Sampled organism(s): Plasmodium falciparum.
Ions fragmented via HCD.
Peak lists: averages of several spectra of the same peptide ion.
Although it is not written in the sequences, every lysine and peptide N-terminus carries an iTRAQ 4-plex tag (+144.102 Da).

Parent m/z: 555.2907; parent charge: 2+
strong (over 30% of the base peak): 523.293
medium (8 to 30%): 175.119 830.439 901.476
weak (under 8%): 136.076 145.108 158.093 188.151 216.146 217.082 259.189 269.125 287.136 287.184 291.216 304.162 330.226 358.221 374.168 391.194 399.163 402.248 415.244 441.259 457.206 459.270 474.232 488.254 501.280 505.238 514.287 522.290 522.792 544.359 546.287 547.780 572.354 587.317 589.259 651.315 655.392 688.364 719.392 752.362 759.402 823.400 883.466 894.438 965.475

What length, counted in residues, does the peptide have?
The peptide is 9 residues long.

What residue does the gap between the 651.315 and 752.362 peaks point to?
Gap of 101.047 observed, consistent with residue mass 101.048 for threonine (T).

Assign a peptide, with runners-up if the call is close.
AAATLM[+15.9949]SER
Conf.: confident
Other contenders: none

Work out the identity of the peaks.
175.119 -> y1 +R, 304.162 -> y2 +E, 391.194 -> y3 +S, 651.315 -> y5 +LM[+15.9949], 752.362 -> y6 +T, 823.400 -> y7 +A, 894.438 -> y8 +A, 216.146 -> b1 +A, 287.184 -> b2 +A, 358.221 -> b3 +A, 459.270 -> b4 +T, 572.354 -> b5 +L, 719.392 -> b6 +M[+15.9949], 158.093 -> y1-NH3, 287.136 -> y2-NH3, 374.168 -> y3-NH3, 474.232 -> y4-CH4SO, 587.317 -> y5-CH4SO, 688.364 -> y6-CH4SO, 759.402 -> y7-CH4SO, 830.439 -> y8-CH4SO, 441.259 -> b4-H2O, 655.392 -> b6-CH4SO, 188.151 -> a1, 259.189 -> a2, 330.226 -> a3, 544.359 -> a5, 523.293 -> precursor-CH4SO(2+), 546.287 -> precursor-H2O(2+), 145.108 -> cleaved tag